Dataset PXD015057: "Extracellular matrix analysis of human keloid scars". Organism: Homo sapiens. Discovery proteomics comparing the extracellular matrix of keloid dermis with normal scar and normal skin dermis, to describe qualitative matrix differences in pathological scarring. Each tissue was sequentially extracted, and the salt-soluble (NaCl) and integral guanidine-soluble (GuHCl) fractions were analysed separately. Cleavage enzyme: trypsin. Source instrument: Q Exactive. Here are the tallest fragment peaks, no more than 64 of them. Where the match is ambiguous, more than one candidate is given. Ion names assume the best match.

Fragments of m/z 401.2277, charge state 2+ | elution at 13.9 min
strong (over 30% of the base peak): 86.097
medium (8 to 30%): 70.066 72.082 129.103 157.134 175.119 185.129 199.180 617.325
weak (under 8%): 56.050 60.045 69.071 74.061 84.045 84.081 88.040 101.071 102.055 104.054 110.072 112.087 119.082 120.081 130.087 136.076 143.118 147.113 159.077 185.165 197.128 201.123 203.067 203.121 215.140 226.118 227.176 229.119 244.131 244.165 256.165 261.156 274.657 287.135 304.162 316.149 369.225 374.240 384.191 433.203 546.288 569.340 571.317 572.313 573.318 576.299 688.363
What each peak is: 84.045 is imm(E-H2O), 86.097 is imm(L/I), 102.055 is imm(E), 112.087 is imm(R-NH3), 157.134 is a2, 175.119 is y1, 185.129 is b2, 256.165 is b3, 287.135 is y2-NH3, 304.162 is y2, 433.203 is y3, 546.288 is y4, 617.325 is y5, 688.363 is y6
Candidate peptides: {"LAALEER": "secure, 99%"}
Modifications: none; Elemental formula: C34H60N10O12; Calculated monoisotopic mass: 800.4392 Da; Backbone bonds with an ion: 6 of 6; Protein match: Olfactomedin-like protein 3 (OLFML3, Q9NRN5); Position in protein: 34-40; Neutral mass: 800.441 Da; Stretches of unproven order: none